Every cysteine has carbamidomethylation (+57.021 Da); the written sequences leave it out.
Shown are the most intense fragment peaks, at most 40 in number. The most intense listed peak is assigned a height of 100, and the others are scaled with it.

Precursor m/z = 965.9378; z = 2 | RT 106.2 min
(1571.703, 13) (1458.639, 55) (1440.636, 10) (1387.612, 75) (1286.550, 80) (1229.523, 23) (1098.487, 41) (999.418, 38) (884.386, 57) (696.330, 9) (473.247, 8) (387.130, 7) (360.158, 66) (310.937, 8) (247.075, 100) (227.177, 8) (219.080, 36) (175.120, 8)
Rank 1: DMILATGMVDGMESSFAR (prob. 99%)
PTMs: none; Chemical formula: C80H131N21O28S3; Calculated monoisotopic mass: 1929.8635 Da; Error: -1.2 ppm; Matched intensity: 98%; Bond coverage: 11 of 17; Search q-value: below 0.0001; Neutral mass: 1929.861 Da; Order not shown by the fragments: D1-M2, G11-M12, E13-A17
Marked peaks: b2 247.075, y12 1286.550, y13 1387.612, b3 360.158, y8 884.386, y14 1458.639, y10 1098.487, y9 999.418, a2 219.080, y11 1229.523, y15 1571.703, y14-H2O 1440.636, y6 696.330, y1 175.120, int. IL 227.177, b4 473.247

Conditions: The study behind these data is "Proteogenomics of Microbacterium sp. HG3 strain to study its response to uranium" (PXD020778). The biological source of the sample is Microbacterium sp. Sample details: strain: HG3. Cleavage enzyme: trypsin. Note that the instrument was Q Exactive HF.